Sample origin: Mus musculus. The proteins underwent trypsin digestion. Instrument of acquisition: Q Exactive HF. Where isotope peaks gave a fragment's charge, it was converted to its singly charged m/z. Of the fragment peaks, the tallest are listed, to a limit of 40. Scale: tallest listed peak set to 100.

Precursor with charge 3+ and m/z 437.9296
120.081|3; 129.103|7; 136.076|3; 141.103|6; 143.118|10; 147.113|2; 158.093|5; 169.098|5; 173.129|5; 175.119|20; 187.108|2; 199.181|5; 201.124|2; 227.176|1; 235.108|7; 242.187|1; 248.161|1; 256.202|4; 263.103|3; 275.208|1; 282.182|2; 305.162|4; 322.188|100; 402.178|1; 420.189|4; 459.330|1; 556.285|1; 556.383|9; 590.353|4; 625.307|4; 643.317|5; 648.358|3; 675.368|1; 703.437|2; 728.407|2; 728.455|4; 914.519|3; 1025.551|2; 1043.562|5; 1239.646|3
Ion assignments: y1 +K 147.11, y2 +K 275.21, y4 +AL 459.33, y5 +P 556.38, b5 556.29, b6 +S 643.32, y1-H2O 129.10, b6-H2O 625.31
Putative peptide: E[+57.0215]RGGVSLPALKK (unlikely, 30%); [+57.0215]-ERGGVSLPALKK (unlikely, 10%); another sequence or form (possible, 60%)
Observed mass: 1310.767 Da